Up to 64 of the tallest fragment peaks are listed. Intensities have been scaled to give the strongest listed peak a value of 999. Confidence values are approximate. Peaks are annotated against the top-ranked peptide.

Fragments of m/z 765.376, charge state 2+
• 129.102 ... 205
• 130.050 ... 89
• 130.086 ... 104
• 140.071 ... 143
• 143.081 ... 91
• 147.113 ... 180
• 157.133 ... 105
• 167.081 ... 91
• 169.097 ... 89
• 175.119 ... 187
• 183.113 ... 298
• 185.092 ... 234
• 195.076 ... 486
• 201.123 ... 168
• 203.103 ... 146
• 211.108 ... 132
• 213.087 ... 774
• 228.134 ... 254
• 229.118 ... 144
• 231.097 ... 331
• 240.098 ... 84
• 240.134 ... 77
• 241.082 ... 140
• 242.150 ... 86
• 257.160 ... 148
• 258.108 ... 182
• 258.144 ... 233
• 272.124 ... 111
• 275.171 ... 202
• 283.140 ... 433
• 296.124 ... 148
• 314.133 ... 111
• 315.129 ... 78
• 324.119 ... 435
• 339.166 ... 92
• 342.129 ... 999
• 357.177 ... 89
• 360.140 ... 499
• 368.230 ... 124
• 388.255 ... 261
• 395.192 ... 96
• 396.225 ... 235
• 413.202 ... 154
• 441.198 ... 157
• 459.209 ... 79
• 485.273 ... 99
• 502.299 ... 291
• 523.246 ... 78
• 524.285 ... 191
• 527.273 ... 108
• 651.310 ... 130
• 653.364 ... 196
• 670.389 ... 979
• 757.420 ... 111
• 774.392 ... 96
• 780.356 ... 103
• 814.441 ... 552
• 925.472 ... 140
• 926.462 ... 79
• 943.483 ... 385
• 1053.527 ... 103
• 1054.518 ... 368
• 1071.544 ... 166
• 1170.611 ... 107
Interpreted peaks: 342.129 (b_3-H2O) | 670.389 (y_6) | 213.087 (b_2-H2O) | 814.441 (y_8) | 360.140 (b_3) | 283.140 (internal-PAN) | 943.483 (y_9) | 1054.518 (y_10-NH3) | 231.097 (b_2) | 502.299 (y_4) | 388.255 (y_3) | 228.134 (internal-VQ) | 396.225 (internal-PANL) | 185.092 (internal-SP) | 258.144 (y_2-NH3) | 129.102 (y_1-H2O) | 275.171 (y_2) | 653.364 (y_6-NH3) | 524.285 (internal-PANLQ) | 258.108 (internal-QE) | 147.113 (y_1) | 201.123 (internal-EV-CO) | 1071.544 (y_10) | 441.198 (b_4-H2O) | 257.160 (y_2-H2O) | 203.103 (a_2) | 229.118 (internal-EV) | 925.472 (y_9-H2O) | 211.108 (internal-EV-H2O) | 757.420 (y_7) | 527.273 (y_10-H2O^2) | 1170.611 (y_11) | 130.086 (y_1-NH3) | 1053.527 (y_10-H2O) | 485.273 (y_4-NH3) | 339.166 (internal-EVQ-H2O) | 167.081 (internal-SP-H2O) | 169.097 (internal-PA) | 357.177 (internal-EVQ) | 242.150 (internal-LQ) | 240.098 (internal-QE-H2O) | 459.209 (b_4) | 926.462 (y_9-NH3) | 315.129 (internal-QEG)
Best candidate: ETEVQEGSPANLQK
Confidence: very high, 99%
Modifications: none
Chemical formula: C63H104N18O26
Explained intensity: 77%
Bonds covered: 11 of 13
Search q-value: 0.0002
Protein's organism: Treponema denticola
Order taken from the database: E1-T2, P9-A10

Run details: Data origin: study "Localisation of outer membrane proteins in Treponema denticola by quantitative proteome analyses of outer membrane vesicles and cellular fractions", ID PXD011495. Organism of origin: Treponema denticola ATCC 35405. Sample conditions: strain: ATCC 35405. Proteins were cut into peptides with trypsin. These spectra were measured on Q Exactive.